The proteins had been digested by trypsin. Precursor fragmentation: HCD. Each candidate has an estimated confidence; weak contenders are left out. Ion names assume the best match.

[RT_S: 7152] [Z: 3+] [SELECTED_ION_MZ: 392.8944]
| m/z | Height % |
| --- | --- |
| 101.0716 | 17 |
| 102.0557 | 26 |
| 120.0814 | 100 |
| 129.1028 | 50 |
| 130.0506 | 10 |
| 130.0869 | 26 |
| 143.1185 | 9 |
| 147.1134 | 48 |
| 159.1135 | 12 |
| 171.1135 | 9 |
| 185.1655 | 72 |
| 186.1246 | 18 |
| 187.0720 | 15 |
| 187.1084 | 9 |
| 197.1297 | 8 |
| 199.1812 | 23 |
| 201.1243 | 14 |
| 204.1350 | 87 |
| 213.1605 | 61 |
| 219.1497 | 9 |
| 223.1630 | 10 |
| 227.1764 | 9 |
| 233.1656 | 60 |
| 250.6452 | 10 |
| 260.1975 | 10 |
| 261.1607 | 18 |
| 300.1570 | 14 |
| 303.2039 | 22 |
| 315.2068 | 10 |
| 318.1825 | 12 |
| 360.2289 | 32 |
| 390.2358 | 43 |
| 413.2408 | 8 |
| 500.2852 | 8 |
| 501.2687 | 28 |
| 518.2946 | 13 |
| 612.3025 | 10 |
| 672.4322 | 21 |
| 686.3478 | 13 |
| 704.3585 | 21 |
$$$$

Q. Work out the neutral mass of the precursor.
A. First m/z − 1.00728, then × 3: 1175.661 Da.

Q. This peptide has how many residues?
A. It contains 11 residues.

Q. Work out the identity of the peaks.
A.
147.1134: y1 +K
204.1350: y2 +G
303.2039: y3 +V
390.2358: y4 +S
518.2946: y5 +Q
704.3585: y7 +GE
213.1605: b2 +LV
360.2289: b3 +F
129.1028: y1-H2O
130.0869: y1-NH3
186.1246: y2-H2O
187.1084: y2-NH3
500.2852: y5-H2O
501.2687: y5-NH3
250.6452: y5-H2O^2
686.3478: y7-H2O
185.1655: a2
143.1185: internal LG-CO
171.1135: internal LG
187.0720: internal GE
233.1656: internal FL-CO
261.1607: internal FL
300.1570: internal LGE
318.1825: internal FLG
101.0716: imm(Q)
102.0557: imm(E)
120.0814: imm(F)

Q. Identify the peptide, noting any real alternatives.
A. LVFLGEQSVGK (0.99)

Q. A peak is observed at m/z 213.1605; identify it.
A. m/z 213.1605 represents b2, namely the first 2 residues (LV), charge 1+.

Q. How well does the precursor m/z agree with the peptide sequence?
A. Theoretical m/z 392.8923; mass error +5.4 ppm.